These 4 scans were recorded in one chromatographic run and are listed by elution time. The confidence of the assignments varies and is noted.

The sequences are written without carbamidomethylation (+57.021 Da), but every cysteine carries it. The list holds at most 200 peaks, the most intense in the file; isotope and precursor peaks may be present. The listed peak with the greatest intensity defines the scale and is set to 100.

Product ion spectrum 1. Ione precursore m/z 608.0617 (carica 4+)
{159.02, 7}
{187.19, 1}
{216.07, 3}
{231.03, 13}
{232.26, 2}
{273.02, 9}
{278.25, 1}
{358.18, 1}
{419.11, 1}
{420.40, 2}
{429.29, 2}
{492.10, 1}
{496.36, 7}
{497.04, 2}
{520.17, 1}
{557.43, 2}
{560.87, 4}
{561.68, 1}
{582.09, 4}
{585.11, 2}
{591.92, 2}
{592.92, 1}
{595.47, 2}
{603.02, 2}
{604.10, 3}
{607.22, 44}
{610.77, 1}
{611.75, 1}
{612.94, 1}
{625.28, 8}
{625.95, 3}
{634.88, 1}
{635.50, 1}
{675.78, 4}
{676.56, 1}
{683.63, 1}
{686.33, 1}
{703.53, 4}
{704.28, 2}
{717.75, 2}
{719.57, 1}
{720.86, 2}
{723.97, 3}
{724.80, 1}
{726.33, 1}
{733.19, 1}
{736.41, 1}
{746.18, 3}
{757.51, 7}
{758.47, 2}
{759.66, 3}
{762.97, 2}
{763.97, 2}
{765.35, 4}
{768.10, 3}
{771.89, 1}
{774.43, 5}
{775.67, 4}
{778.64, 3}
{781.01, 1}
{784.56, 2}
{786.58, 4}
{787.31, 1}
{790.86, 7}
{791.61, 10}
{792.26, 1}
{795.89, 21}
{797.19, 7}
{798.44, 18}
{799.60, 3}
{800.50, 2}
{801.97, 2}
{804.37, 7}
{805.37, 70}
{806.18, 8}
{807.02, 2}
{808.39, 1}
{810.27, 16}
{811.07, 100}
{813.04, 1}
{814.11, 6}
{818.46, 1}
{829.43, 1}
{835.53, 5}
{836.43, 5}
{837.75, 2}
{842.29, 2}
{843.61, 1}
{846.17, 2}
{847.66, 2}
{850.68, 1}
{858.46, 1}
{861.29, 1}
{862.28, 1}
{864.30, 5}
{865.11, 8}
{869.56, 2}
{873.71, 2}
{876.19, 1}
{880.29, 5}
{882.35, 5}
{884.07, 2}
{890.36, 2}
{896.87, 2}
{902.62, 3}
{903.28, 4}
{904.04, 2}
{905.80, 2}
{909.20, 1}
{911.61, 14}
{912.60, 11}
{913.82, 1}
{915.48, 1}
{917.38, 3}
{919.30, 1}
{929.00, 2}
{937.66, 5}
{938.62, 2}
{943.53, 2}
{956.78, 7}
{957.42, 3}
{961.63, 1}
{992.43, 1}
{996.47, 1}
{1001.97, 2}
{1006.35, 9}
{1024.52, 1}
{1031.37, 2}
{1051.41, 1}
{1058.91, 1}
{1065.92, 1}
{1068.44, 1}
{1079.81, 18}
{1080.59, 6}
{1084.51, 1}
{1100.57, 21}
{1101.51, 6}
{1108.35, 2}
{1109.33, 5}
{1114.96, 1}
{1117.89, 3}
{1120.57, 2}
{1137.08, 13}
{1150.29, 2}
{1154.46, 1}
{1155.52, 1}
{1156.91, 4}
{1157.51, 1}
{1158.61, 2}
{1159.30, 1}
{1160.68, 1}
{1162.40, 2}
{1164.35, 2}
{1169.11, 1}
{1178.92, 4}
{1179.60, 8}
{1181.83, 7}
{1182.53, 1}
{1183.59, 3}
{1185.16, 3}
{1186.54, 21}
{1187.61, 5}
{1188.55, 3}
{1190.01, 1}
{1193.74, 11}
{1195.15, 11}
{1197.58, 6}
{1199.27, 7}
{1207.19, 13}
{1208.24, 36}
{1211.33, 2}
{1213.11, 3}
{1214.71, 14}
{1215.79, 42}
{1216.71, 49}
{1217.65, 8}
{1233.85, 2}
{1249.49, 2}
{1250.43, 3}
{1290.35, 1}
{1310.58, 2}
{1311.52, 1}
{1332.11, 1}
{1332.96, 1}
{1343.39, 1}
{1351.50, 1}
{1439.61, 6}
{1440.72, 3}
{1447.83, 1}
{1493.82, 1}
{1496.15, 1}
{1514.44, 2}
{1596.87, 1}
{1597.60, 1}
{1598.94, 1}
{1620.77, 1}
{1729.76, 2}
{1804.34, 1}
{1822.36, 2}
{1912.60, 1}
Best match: no reliable match
Precursor neutral mass: 2428.218 Da

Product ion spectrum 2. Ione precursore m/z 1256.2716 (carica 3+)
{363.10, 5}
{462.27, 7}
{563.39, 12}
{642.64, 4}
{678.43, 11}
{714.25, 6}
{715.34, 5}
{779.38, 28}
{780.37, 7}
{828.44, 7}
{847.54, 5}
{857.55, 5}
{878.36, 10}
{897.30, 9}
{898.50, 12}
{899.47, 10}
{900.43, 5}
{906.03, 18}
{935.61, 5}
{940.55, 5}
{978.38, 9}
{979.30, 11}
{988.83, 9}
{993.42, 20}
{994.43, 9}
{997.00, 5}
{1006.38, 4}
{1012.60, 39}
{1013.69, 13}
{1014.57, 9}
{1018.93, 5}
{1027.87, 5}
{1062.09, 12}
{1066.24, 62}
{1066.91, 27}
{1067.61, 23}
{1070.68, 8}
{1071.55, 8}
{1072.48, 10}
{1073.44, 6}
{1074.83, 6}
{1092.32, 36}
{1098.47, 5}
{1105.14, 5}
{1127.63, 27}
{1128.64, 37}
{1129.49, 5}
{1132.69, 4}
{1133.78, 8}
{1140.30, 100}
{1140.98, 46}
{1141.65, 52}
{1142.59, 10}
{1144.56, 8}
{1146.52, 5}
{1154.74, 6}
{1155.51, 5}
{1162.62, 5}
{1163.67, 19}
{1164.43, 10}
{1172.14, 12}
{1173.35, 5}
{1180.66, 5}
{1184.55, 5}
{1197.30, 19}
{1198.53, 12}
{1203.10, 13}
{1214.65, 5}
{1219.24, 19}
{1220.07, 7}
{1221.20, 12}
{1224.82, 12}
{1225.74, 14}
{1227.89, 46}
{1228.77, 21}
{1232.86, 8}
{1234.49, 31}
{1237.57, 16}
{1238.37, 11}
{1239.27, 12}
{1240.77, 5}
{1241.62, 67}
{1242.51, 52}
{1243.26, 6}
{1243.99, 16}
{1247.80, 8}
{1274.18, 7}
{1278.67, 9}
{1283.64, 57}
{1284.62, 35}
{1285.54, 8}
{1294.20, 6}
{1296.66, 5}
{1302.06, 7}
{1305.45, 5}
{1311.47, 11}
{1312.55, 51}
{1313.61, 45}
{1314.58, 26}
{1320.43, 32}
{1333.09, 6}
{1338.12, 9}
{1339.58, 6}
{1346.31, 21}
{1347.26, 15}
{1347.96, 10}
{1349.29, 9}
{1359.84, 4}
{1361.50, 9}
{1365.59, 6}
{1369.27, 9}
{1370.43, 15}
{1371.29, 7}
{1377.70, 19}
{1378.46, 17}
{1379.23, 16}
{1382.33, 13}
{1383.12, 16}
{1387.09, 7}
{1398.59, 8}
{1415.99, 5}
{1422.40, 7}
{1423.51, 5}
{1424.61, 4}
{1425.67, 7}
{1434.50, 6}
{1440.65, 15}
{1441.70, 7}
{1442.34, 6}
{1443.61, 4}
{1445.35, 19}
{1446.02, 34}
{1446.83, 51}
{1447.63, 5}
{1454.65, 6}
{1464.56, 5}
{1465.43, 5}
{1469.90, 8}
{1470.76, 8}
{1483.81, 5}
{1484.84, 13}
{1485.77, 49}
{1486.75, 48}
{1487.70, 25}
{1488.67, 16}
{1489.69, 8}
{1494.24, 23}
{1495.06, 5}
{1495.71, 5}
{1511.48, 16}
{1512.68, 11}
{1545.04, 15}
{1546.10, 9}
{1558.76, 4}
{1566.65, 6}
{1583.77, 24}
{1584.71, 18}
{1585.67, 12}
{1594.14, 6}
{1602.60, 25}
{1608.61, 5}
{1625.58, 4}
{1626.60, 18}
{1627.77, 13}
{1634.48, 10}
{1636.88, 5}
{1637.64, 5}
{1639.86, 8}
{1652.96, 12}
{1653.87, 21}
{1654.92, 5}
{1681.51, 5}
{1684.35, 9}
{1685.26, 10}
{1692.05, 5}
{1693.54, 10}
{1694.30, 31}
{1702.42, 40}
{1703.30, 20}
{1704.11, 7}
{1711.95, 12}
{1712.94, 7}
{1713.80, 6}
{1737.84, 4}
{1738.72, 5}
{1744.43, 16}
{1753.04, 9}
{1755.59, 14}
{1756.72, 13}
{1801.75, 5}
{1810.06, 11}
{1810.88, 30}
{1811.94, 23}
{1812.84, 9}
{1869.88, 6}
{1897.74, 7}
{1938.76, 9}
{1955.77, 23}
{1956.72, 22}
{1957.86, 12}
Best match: unknown
Precursor neutral mass: 3765.793 Da

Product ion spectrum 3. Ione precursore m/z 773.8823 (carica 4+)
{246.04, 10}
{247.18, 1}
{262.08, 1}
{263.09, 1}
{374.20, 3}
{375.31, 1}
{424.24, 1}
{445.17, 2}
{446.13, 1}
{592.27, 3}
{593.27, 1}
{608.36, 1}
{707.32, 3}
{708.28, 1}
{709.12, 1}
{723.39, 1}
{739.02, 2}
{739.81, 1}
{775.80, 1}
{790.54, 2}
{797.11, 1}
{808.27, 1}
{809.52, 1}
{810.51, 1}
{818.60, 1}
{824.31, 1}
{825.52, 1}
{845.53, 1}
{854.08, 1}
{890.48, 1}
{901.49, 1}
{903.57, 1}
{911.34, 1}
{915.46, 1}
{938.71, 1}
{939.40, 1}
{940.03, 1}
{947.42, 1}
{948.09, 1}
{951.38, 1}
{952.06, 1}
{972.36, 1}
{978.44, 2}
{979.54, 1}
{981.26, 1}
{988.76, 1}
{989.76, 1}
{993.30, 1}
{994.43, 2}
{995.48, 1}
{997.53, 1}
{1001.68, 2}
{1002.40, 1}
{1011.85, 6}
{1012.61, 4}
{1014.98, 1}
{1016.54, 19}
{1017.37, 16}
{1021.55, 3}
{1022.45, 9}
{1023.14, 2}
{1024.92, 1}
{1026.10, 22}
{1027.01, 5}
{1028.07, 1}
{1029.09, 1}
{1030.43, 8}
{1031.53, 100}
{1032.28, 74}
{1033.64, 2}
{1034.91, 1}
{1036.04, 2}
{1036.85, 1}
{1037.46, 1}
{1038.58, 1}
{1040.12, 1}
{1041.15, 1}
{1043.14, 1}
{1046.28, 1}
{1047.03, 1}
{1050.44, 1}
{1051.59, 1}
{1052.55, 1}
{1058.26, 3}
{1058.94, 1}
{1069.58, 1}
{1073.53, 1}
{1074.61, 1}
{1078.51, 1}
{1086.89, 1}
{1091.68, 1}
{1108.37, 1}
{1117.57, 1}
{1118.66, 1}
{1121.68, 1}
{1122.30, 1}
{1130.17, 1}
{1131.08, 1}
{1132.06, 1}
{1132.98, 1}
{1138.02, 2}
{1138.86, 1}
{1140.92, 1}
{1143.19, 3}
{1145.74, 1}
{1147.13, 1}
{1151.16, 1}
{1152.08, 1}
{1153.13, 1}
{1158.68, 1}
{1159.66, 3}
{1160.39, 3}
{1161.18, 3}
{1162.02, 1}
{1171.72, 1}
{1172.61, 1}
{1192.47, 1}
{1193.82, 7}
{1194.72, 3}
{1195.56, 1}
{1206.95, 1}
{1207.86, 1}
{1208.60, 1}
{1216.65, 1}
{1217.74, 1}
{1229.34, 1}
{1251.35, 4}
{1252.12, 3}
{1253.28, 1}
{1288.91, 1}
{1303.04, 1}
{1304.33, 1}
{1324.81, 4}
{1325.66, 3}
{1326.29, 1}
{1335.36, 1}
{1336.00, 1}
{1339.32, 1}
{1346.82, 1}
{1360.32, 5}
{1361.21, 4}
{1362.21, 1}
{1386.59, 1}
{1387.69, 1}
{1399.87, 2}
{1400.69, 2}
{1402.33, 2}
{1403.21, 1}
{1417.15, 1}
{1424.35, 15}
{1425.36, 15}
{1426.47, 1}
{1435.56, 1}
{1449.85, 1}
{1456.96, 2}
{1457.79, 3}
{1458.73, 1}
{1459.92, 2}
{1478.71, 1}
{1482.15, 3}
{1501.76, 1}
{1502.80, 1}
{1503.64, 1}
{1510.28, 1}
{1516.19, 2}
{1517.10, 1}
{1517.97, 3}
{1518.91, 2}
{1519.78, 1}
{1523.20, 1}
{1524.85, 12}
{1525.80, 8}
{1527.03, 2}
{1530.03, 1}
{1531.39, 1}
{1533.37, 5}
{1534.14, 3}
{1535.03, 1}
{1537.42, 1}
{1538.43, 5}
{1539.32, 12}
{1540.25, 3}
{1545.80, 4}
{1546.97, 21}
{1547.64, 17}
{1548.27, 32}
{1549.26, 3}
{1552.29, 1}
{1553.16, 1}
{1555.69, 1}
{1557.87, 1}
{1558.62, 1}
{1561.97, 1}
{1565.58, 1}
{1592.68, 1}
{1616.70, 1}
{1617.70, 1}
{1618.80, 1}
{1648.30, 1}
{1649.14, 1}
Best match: none found
Precursor neutral mass: 3091.500 Da

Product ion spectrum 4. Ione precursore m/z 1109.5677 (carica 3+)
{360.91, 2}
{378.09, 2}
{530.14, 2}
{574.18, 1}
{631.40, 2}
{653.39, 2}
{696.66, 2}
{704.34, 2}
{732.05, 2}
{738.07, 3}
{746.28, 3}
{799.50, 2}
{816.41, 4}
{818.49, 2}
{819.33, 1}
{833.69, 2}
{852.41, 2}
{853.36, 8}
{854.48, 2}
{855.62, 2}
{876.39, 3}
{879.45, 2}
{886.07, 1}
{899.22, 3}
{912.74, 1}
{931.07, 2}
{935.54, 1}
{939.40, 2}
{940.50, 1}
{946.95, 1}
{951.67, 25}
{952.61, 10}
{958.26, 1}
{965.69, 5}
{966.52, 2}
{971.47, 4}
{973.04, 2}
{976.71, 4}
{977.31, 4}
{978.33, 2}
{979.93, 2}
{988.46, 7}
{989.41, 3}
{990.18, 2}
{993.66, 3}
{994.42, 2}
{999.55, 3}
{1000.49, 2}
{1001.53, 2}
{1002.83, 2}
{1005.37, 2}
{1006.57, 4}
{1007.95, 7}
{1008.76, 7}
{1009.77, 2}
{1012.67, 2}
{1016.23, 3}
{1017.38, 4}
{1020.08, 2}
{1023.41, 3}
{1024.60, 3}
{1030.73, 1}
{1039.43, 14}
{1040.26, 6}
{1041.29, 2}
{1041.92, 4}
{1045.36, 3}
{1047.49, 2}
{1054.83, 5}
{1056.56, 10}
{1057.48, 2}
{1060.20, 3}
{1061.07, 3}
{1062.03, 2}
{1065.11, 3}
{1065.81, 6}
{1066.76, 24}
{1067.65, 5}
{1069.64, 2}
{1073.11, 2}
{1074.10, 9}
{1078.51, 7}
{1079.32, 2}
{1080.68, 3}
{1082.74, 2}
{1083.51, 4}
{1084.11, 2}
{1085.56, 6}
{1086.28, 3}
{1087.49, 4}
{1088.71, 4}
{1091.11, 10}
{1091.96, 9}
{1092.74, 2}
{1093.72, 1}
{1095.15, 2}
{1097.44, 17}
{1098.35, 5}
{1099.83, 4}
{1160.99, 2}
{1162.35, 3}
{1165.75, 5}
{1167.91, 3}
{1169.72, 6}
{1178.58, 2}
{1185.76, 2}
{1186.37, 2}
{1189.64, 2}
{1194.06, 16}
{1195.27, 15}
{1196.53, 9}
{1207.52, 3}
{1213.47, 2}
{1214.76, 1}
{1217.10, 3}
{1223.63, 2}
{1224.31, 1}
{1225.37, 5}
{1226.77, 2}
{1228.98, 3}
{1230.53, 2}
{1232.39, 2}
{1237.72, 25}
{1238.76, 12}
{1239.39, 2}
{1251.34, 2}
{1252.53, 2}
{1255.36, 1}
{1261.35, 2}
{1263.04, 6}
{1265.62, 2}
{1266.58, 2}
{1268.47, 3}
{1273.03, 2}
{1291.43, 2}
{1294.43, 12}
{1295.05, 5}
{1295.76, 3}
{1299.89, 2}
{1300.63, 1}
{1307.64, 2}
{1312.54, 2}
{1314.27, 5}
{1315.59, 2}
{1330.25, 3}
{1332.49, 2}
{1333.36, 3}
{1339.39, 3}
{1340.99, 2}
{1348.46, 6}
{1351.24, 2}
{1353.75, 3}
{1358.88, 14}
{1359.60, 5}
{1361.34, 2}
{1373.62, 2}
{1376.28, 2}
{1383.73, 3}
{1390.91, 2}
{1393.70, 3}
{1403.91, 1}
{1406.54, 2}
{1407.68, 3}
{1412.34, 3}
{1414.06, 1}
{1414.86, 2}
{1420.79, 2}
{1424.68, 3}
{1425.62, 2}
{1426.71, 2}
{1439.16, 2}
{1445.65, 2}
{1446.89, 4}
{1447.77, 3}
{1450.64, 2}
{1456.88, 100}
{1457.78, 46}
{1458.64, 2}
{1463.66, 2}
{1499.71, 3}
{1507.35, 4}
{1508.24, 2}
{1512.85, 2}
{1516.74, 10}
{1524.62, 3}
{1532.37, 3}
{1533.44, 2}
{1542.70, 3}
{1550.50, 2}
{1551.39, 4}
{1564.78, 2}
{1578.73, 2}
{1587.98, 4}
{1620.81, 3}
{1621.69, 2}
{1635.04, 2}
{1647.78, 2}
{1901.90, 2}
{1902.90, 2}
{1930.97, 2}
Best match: unidentified
Precursor neutral mass: 3325.681 Da

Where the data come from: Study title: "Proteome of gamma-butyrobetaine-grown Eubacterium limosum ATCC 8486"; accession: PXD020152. The sample was obtained from Eubacterium limosum. Enzyme used for proteolysis: trypsin. Acquisition instrument: Orbitrap Fusion. Fragment tolerance: 0.5 m/z.